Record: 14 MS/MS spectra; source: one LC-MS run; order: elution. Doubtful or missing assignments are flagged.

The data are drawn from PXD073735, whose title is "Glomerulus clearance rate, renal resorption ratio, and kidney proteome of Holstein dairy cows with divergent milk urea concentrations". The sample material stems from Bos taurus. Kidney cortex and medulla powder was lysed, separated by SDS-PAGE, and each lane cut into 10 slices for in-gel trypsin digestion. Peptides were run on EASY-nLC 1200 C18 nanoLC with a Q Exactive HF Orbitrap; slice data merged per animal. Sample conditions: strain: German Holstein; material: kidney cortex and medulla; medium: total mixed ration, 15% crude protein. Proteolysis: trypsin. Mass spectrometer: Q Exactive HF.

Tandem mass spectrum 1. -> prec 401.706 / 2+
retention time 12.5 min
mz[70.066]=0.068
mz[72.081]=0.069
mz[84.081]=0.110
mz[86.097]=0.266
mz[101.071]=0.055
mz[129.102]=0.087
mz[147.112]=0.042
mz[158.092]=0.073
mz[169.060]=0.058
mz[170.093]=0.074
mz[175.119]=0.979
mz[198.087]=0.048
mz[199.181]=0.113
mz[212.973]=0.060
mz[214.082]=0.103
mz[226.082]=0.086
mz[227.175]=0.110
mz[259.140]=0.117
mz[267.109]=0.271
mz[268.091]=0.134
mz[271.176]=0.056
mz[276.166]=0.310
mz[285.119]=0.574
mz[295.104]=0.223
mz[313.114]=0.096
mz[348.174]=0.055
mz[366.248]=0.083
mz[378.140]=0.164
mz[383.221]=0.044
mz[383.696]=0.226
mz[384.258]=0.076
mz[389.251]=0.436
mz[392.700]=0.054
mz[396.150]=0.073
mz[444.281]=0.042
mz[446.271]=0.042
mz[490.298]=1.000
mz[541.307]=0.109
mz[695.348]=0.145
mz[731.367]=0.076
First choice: AD[-18.0106]GSTITR (probable); alternatively ADGS[-18.0106]TITR (unlikely)
The fragments leave the site open.
Peaks accounted for for the leading candidate:
175.119,y_1
276.166,y_2
389.251,y_3
490.298,y_4
731.367,y_7
169.060,b_2
226.082,b_3
313.114,b_4
158.092,y_1-NH3
259.140,y_2-NH3
295.104,b_4-H2O
396.150,b_5-H2O
198.087,a_3
285.119,a_4
392.700,p-H2O²⁺
86.097,immonium L/I

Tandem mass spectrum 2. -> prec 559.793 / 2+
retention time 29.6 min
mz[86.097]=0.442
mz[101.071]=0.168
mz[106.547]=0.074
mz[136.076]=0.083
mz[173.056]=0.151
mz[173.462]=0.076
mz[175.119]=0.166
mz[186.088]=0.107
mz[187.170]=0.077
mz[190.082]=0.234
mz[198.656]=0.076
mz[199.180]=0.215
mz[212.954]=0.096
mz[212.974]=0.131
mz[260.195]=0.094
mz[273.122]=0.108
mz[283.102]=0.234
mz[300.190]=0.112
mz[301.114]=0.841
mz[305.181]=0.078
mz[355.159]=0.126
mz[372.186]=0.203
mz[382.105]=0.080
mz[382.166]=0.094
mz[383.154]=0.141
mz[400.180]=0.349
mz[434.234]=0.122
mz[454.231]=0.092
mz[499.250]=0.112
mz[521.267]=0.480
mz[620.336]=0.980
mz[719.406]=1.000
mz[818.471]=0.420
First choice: N[+0.9840]GQVVVSASTR (probable)
Peaks accounted for:
175.119,y_1
434.234,y_4
521.267,y_5
620.336,y_6
719.406,y_7
818.471,y_8
173.056,b_2
301.114,b_3
400.180,b_4
499.250,b_5
283.102,b_3-H2O
383.154,b_4-NH3
273.122,a_3
372.186,a_4
186.088,internal GQ
101.071,immonium Q

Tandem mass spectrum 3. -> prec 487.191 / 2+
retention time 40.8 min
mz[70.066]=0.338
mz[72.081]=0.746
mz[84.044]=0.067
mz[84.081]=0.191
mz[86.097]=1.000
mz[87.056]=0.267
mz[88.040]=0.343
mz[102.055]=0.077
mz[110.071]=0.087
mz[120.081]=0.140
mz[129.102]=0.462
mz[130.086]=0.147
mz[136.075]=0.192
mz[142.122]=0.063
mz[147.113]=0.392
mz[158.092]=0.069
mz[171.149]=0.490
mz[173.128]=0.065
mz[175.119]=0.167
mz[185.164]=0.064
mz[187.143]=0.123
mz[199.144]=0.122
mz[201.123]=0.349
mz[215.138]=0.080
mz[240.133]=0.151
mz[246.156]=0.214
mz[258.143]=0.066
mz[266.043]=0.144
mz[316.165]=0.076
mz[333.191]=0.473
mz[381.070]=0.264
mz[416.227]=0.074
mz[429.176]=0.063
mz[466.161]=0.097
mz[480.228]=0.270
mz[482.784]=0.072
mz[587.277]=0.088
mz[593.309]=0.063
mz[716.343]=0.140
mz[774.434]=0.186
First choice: NC[+47.9847]DLM[+15.9949]WK (probable)
Peaks accounted for:
147.113,y_1
333.191,y_2
480.228,y_3
593.309,y_4
266.043,b_2
381.070,b_3
129.102,y_1-H2O
130.086,y_1-NH3
316.165,y_2-NH3
416.227,y_3-CH4SO
87.056,a_1
84.081,immonium K-NH3
86.097,immonium L/I
88.040,immonium D

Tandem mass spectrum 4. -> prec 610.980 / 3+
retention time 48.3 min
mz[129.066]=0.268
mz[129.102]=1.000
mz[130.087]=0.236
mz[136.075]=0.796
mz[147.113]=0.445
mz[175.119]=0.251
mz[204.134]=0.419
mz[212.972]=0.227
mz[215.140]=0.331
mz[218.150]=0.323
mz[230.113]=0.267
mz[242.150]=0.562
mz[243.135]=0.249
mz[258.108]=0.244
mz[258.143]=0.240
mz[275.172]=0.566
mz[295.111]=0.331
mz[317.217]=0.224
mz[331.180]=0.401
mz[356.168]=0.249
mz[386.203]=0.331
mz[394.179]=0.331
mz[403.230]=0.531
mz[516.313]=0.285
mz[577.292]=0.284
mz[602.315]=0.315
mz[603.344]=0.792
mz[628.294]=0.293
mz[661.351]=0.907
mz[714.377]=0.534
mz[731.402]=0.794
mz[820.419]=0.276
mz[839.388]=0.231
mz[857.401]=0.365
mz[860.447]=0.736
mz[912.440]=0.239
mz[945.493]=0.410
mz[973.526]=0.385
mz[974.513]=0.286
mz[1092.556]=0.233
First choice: LQQEETQLEQSIQAGK with an M+1 precursor (confident)
Peaks accounted for:
147.113,y_1
204.134,y_2
275.172,y_3
403.230,y_4
516.313,y_5
603.344,y_6
731.402,y_7
860.447,y_8
973.526,y_9
242.150,b_2
628.294,b_5
857.401,b_7
129.102,y_1-H2O
130.087,y_1-NH3
258.143,y_3-NH3
386.203,y_4-NH3
714.377,y_7-NH3
839.388,b_7-H2O
129.066,internal AG
215.140,internal LE-CO
230.113,internal TQ
243.135,internal LE
258.108,internal QE

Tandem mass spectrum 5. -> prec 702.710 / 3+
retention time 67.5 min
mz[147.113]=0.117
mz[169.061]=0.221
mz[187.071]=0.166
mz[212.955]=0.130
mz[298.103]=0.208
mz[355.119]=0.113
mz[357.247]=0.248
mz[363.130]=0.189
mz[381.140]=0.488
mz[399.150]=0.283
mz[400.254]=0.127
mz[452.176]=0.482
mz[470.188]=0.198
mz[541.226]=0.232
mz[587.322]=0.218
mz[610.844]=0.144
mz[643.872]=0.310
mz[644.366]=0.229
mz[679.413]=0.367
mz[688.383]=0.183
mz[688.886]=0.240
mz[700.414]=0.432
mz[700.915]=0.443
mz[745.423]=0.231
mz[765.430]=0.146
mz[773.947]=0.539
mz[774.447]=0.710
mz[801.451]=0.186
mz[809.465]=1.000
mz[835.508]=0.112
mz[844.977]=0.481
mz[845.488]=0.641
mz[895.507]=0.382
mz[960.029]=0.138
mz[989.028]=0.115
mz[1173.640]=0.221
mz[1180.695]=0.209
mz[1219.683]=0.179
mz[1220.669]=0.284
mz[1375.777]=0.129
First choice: EGETAAFLLSNHRPPQPLK with an M+1 precursor (confident)
Peaks accounted for:
147.113,y_1
357.247,y_3
679.413,y_6
835.508,y_7
1173.640,y_10
587.322,y_10²⁺
643.872,y_11²⁺
700.414,y_12²⁺
773.947,y_13²⁺
809.465,y_14²⁺
844.977,y_15²⁺
895.507,y_16²⁺
960.029,y_17²⁺
187.071,b_2
765.430,y_13-NH3²⁺
169.061,b_2-H2O
298.103,b_3-H2O
399.150,b_4-H2O
470.188,b_5-H2O
541.226,b_6-H2O
700.915,y_12²⁺+i
774.447,y_13²⁺+i

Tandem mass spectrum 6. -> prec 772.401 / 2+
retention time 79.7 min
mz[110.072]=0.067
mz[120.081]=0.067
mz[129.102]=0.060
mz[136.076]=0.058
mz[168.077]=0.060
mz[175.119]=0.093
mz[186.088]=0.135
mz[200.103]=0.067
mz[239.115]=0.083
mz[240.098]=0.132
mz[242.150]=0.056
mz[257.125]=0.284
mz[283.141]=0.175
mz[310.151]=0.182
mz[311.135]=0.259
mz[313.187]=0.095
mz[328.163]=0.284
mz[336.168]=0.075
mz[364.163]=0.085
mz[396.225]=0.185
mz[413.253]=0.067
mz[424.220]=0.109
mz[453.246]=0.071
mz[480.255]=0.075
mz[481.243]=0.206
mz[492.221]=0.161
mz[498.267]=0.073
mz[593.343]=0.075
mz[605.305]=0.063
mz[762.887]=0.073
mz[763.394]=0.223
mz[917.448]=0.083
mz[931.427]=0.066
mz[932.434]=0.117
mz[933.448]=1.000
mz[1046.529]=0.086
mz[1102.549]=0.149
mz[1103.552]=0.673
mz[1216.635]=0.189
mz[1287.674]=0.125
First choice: QGAAIGIP[+15.9949]YFTAYR (likely)
Peaks accounted for:
175.119,y_1
933.448,y_7
1046.529,y_8
1103.552,y_9
1216.635,y_10
1287.674,y_11
186.088,b_2
257.125,b_3
328.163,b_4
498.267,b_6
168.077,b_2-H2O
239.115,b_3-H2O
240.098,b_3-NH3
310.151,b_4-H2O
311.135,b_4-NH3
424.220,b_5-NH3
480.255,b_6-H2O
481.243,b_6-NH3
593.343,b_7-H2O
763.394,p-H2O²⁺
200.103,internal GAA
242.150,internal AIG
313.187,internal GAAI
120.081,immonium F
136.076,immonium Y

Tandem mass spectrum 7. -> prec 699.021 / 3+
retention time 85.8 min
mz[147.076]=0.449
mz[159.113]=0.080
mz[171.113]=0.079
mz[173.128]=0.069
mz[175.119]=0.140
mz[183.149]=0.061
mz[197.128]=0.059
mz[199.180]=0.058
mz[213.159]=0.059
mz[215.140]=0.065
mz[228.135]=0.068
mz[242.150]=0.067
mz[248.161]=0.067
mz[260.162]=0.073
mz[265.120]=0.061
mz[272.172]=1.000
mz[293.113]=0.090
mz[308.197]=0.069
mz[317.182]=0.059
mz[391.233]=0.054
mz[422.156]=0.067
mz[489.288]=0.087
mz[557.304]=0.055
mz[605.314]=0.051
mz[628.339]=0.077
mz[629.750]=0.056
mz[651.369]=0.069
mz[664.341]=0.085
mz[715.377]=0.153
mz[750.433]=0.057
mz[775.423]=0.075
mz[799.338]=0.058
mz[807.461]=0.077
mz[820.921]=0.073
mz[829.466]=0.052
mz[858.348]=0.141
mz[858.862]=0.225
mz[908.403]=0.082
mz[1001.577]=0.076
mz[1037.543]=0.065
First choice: YEEFMVQTPPITELVGLQ with an M+1 precursor (probable)
Peaks accounted for:
147.076,y_1
260.162,y_2
317.182,y_3
293.113,b_2
422.156,b_3
799.338,b_6
242.150,y_2-H2O
265.120,a_2

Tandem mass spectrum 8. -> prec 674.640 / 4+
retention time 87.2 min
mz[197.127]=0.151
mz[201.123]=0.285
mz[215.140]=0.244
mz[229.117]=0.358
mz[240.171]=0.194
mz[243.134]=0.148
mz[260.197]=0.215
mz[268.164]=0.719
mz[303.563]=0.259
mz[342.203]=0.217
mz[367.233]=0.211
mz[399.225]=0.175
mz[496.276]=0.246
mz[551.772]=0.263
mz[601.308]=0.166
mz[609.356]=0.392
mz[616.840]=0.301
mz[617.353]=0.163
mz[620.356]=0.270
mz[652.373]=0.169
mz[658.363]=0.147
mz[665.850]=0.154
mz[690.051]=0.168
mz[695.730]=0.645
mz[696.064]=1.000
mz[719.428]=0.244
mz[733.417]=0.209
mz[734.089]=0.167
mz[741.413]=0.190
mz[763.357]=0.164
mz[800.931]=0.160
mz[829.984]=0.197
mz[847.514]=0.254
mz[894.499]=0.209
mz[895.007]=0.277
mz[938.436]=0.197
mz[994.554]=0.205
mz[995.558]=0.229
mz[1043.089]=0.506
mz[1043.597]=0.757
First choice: PGIVELPSLEDLKVQEVKVSSSVLK with an M+2 precursor (probable)
Peaks accounted for:
260.197,y_2
620.356,y_6
719.428,y_7
847.514,y_8
829.984,y_15²⁺
894.499,y_16²⁺
994.554,y_18²⁺
1043.089,y_19²⁺
695.730,y_19³⁺
733.417,y_20³⁺
268.164,b_3
367.233,b_4
496.276,b_5
609.356,b_6
215.140,y_4-NH3²⁺
240.171,a_3
201.123,internal SL
229.117,internal VE
243.134,internal EL
342.203,internal IVE
399.225,internal GIVE
696.064,y_19³⁺+i
895.007,y_16²⁺+i
1043.597,y_19²⁺+i

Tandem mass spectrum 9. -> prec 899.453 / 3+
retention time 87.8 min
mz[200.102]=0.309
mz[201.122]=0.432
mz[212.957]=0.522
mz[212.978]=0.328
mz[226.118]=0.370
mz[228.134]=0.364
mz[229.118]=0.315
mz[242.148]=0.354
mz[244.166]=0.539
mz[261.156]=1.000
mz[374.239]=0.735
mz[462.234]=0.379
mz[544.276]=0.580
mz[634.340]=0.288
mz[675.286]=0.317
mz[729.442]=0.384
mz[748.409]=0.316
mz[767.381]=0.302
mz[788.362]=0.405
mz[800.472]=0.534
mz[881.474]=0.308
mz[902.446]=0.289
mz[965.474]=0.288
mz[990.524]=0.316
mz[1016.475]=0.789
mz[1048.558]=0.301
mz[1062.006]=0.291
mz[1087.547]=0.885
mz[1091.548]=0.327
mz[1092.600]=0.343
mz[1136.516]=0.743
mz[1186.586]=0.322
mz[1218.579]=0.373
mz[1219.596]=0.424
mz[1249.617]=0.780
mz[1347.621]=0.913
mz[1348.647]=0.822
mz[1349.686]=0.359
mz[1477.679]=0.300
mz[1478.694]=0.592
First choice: RLFAQLAGDDMEVSATELM[+15.9949]NILNK with an M+1 precursor (probable)
Peaks accounted for:
261.156,y_2
374.239,y_3
244.166,y_4²⁺
748.409,y_6
990.524,y_8
729.442,b_6
800.472,b_7
1087.547,b_10
544.276,b_10²⁺
1218.579,b_11
1347.621,b_12
767.381,b_14²⁺
965.474,b_18-H2O²⁺
242.148,internal LAG

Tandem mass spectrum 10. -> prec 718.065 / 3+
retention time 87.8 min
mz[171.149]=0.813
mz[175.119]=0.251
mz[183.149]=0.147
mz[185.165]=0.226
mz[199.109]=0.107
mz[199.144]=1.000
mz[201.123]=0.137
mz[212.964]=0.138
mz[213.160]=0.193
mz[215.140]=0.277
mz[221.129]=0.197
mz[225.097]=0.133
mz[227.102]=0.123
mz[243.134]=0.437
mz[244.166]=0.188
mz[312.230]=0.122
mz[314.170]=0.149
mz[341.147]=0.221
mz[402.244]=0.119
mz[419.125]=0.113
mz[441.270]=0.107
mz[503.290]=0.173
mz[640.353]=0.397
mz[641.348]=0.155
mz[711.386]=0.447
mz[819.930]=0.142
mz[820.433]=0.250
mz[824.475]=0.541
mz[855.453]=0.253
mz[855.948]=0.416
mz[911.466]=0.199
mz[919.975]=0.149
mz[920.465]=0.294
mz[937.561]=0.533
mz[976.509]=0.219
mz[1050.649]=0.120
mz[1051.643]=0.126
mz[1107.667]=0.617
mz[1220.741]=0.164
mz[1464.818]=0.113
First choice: VVIEAC[+71.0371]DELGIILAHTNLR with an M+2 precursor (confident)
Peaks accounted for:
175.119,y_1
402.244,y_3
503.290,y_4
640.353,y_5
711.386,y_6
824.475,y_7
937.561,y_8
1050.649,y_9
1107.667,y_10
1220.741,y_11
1464.818,y_13
819.930,y_14²⁺
855.453,y_15²⁺
919.975,y_16²⁺
976.509,y_17²⁺
199.144,b_2
312.230,b_3
441.270,b_4
911.466,y_16-NH3²⁺
171.149,a_2
185.165,internal VI-CO
213.160,internal VI
215.140,internal IE-CO
243.134,internal IE
314.170,internal IEA
419.125,internal C[+71.0371]DE
820.433,y_14²⁺+i
855.948,y_15²⁺+i
1051.643,y_9+i

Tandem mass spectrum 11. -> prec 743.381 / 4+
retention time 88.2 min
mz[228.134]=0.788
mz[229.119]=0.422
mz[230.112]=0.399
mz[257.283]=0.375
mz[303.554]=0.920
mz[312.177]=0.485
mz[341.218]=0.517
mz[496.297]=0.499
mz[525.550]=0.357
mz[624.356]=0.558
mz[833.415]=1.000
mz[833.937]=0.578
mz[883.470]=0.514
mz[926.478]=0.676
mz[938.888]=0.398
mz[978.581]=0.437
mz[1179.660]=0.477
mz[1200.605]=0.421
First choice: NLLDVTC[+71.0371]SSLSVTQEEAEQLLQALHR with an M+2 precursor (probable)
Peaks accounted for:
312.177,y_2
496.297,y_4
624.356,y_5
978.581,y_8
926.478,y_16²⁺
228.134,b_2
341.218,b_3
229.119,internal LD
230.112,internal TQ

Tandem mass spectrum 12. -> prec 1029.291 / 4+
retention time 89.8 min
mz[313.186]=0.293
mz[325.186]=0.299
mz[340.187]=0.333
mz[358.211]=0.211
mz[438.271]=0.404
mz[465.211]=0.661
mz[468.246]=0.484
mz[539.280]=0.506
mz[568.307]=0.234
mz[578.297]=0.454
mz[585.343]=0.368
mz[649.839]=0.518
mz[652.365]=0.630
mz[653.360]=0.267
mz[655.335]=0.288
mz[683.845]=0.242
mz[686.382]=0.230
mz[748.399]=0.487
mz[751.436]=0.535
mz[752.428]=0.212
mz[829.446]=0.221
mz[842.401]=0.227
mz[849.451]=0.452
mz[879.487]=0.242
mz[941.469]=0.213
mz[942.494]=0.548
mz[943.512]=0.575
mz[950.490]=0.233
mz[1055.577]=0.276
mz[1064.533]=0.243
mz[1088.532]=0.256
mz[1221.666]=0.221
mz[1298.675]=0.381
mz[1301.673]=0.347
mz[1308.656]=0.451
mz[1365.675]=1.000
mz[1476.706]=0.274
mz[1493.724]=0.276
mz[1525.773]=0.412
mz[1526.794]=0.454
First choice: INPLFTGQALQEN[+0.9840]VPEIQALVQTLQGPFNTTGLLNM[+15.9949]GK with an M+2 precursor (possible); alternatively INPLFTGQALQENVPEIQALVQTLQGPFNTTGLLNM[+15.9949]GK with an M+3 precursor (unlikely); alternatively INPLFTGQALQ[+0.9840]ENVPEIQALVQTLQGPFNTTGLLNM[+15.9949]GK with an M+2 precursor (unlikely); alternatively INPLFTGQALQENVPEIQ[+0.9840]ALVQTLQGPFNTTGLLNM[+15.9949]GK with an M+2 precursor (unlikely)
Deamidation and a 13C precursor both add about 1 Da.
Peaks accounted for for the leading candidate:
465.211,y_4
578.297,y_5
748.399,y_7
849.451,y_8
950.490,y_9
1064.533,y_10
1308.656,y_12
1365.675,y_13
1493.724,y_14
325.186,b_3
438.271,b_4
585.343,b_5
686.382,b_6
942.494,b_9
1055.577,b_10
1526.794,b_14
1301.673,y_13-CH4SO
1476.706,y_14-NH3
568.307,b_5-NH3
313.186,internal QAL
340.187,internal PEI
358.211,internal PLF
468.246,internal PEIQ
539.280,internal PEIQA
652.365,internal PEIQAL

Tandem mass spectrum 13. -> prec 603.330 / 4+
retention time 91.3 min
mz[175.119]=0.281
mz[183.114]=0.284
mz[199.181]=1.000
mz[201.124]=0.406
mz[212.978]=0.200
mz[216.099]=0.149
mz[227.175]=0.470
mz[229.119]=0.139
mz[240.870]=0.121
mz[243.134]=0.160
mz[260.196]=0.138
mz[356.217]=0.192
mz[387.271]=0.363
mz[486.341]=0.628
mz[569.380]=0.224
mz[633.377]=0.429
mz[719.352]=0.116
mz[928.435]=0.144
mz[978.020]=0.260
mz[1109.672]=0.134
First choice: LLEVVDDMLAHDIAQLM[+15.9949]VLVR with an M+1 precursor (probable)
Peaks accounted for:
175.119,y_1
387.271,y_3
486.341,y_4
633.377,y_5
978.020,y_17²⁺
227.175,b_2
356.217,b_3
569.380,y_5-CH4SO
1109.672,y_10-CH4SO
199.181,a_2
201.124,internal EV-CO
229.119,internal EV
243.134,internal LE

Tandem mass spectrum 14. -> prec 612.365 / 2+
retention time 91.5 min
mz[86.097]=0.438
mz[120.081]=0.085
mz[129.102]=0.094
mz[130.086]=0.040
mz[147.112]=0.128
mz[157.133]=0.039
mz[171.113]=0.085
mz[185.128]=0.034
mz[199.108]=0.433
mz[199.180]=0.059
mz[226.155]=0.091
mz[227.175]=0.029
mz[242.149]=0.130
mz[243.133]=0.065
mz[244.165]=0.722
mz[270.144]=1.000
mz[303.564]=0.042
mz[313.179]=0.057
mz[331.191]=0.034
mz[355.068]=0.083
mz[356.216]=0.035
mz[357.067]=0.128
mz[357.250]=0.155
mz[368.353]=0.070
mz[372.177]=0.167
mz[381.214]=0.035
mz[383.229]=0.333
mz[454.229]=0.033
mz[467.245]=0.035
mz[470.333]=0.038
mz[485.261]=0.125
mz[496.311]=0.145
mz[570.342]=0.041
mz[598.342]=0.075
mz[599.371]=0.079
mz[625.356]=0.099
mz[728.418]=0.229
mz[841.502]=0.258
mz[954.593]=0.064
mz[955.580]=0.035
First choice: [+27.9949]-GLALLEELLPK (probable)
Peaks accounted for:
147.112,y_1
244.165,y_2
357.250,y_3
470.333,y_4
599.371,y_5
728.418,y_6
841.502,y_7
954.593,y_8
199.108,b_2
270.144,b_3
383.229,b_4
496.311,b_5
625.356,b_6
129.102,y_1-H2O
130.086,y_1-NH3
226.155,y_2-H2O
171.113,a_2
242.149,a_3
157.133,internal LA-CO
185.128,internal LA
199.180,internal LL-CO
227.175,internal LL
243.133,internal LE
356.216,internal LLE
372.177,internal LEE
485.261,internal LLEE
86.097,immonium L/I